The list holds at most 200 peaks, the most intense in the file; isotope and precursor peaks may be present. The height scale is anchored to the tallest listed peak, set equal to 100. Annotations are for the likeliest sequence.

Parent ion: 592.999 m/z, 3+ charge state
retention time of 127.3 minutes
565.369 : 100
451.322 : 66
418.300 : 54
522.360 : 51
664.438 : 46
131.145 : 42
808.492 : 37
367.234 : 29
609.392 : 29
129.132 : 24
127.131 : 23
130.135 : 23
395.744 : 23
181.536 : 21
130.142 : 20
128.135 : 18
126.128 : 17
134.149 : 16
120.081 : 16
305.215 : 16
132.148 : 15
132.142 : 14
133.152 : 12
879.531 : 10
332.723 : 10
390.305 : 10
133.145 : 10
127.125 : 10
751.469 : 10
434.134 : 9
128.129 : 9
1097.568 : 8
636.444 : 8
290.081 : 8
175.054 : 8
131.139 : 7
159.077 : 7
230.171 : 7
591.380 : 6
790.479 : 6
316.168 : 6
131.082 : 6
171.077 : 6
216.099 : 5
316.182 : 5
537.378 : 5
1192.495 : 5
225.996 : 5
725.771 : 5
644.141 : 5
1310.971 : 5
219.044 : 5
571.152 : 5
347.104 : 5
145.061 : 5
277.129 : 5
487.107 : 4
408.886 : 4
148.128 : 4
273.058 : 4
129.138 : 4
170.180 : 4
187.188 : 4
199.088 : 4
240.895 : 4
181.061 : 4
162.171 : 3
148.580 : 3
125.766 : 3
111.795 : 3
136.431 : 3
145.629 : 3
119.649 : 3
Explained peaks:
y1 451.322
y2 522.360
y3 609.392
b1 418.300
b2 565.369
b3 664.438
b4 751.469
b5 808.492
b6 879.531
b8 1097.568
y3-H2O 591.380
b5-H2O 790.479
a1 390.305
a2 537.378
a3 636.444
AS-CO internal 131.082
SG internal 145.061
AS internal 159.077
AC internal 175.054
SGA internal 216.099
CD internal 219.044
ACD internal 290.081
GACD internal 347.104
Imm-F 120.081
whole tag 305.215
reporter 126.128
reporter 127.125
reporter 127.131
reporter 128.129
reporter 128.135
reporter 129.132
reporter 129.138
reporter 130.135
reporter 130.142
reporter 131.139
reporter 131.145
reporter 132.142
reporter 132.148
reporter 133.145
reporter 133.152
reporter 134.149
Proposed peptide: (+304.21)-LFVSGACDASAK(+304.21)
P(correct): 0.99
Mods: a TMTpro tag on the N-terminus and a TMTpro tag on K12; Molecular formula: C66[13C]14H131N15[15N]4O23S; Theoretical neutral mass: 1775.9737 Da; Intensity explained: 79%; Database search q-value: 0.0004; Protein match: Guanine nucleotide-binding protein G(I)/G(S)/G(T) subunit beta-1 (Gnb1, P62874); Location: 198-209; Organism: Mus musculus; Measured neutral mass: 1775.975 Da; Order not shown by the fragments: C7-D8

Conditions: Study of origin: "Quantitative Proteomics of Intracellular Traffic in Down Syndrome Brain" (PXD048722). Origin (species): Mus musculus. The study asks whether chronic fluoxetine treatment in young adulthood changes the synaptic proteome of the cerebral cortex in the Ts65Dn Down syndrome mouse model compared with euploid littermates. Male trisomic and euploid mice received fluoxetine or water from 28 to 88 days of age (4 per group), and synaptic fractions were compared by multiplexed quantitative proteomics. Experimental condition: strain: Ts65Dn x B6C3F1 offspring; material: cerebral cortex synaptic fraction; extract: Triton-insoluble synaptic fraction. Enzyme: trypsin. MS instrument: Orbitrap Fusion.